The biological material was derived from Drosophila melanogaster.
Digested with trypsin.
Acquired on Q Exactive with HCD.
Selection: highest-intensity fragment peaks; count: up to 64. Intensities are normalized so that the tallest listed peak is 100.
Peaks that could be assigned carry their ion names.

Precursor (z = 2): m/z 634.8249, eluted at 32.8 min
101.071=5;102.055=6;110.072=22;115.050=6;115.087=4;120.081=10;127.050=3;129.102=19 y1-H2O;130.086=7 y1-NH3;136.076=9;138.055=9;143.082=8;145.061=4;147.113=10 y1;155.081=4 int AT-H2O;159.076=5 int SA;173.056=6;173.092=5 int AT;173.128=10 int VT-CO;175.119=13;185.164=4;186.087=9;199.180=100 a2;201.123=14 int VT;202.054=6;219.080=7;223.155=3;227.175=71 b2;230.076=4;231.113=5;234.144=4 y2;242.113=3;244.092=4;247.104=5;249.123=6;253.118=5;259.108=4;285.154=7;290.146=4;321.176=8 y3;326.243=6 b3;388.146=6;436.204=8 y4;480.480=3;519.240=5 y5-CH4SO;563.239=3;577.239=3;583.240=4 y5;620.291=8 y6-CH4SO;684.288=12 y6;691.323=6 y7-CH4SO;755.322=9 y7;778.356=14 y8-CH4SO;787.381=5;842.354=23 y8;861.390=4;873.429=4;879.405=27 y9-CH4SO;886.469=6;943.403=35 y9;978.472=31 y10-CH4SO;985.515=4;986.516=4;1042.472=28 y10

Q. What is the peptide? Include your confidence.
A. LIVTSATM(ox)DSSK (prob. 99%)

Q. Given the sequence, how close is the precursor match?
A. Calculation gives m/z 634.8238, hence an error of +1.8 ppm.

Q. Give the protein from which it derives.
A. RNA helicase (Prp16, Q9VY54), residues 682 to 693.

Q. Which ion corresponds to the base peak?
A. m/z 199.180 represents a2, namely the first 2 residues (LI), charge 1+, minus CO.